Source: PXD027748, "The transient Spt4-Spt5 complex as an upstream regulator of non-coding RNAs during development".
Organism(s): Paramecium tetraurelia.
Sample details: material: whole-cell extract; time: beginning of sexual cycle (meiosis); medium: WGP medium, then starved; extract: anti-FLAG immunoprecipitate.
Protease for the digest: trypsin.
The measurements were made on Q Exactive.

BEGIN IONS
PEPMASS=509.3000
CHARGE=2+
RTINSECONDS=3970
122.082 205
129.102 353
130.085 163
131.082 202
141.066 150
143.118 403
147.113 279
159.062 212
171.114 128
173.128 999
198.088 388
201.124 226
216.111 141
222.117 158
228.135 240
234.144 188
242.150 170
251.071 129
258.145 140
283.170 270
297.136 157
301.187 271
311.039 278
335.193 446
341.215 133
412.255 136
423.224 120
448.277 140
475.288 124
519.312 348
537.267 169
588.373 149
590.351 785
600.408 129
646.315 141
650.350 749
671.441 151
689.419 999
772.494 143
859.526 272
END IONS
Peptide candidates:
1) GTGIVAAITSK, 99%
Precursor mass error: -1.1 ppm
Intensity explained: 44%
Bond coverage: 8 of 10
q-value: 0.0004
Peak annotations: y_1-H2O (129.102), y_1-NH3 (130.085), a_2 (131.082), b_2-H2O (141.066), y_1 (147.113), b_3-H2O (198.088), y_2 (234.144), VAA internal (242.150), y_3 (335.193), y_4 (448.277), y_5 (519.312), y_6 (590.351), y_7 (689.419), y_9 (859.526)